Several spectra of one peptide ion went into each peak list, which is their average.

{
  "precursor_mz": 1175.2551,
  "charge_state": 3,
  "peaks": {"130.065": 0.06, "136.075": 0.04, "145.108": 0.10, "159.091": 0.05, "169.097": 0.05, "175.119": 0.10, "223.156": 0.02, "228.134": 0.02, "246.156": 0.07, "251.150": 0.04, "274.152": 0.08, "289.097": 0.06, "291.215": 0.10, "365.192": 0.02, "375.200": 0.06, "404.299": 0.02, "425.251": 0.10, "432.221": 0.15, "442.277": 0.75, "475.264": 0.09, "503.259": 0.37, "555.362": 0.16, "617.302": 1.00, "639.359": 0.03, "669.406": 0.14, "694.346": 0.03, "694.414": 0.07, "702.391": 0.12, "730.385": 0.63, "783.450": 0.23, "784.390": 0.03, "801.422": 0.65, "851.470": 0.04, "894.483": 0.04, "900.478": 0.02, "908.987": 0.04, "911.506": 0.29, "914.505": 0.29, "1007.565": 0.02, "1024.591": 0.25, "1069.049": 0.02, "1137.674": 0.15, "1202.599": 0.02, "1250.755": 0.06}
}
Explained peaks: b(5) at 617.30 | y(4) at 442.28 | b(7) at 801.42 | b(6) at 730.39 | b(4) at 503.26 | y(8) at 911.51 | b(8) at 914.51 | y(9) at 1024.59 | y(7) at 783.45 | y(5) at 555.36 | b(3) at 432.22 | y(10) at 1137.67 | y(6) at 669.41 | a(6) at 702.39 | y(4)-NH3 at 425.25 | y(1) at 175.12 | whole tag at 145.11 | a(4) at 475.26 | b(1) at 274.15 | y(12)++ at 694.41 | a(1) at 246.16 | b(2) at 375.20 | y(11) at 1250.76 | internal C(cam)Q at 289.10 | immonium W at 159.09 | internal PA at 169.10 | y(8)-NH3 at 894.48 | internal HL at 251.15 | y(16)++ at 908.99 | y(15)++ at 851.47 | b(7)-NH3 at 784.39 | y(9)-NH3 at 1007.57 | internal HL-CO at 223.16 | y(16)-NH3++ at 900.48 | internal NL at 228.13 | b(10) at 1202.60 | internal NHL at 365.19
Candidates: {"(itraq4)-ETGANLAIC(cam)QWGFDDEANHLLLQNNLPAVR": 0.99}
Modified residues: an iTRAQ 4-plex tag on the N-terminus and carbamidomethylation on C9 | Molecular formula: C151[13C]3H239N44[15N]O48S | Theoretical neutral mass: 3522.7436 Da | Cleavages seen: 21 of 29

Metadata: This one is from Plasmodium falciparum. Method used for fragmentation: HCD.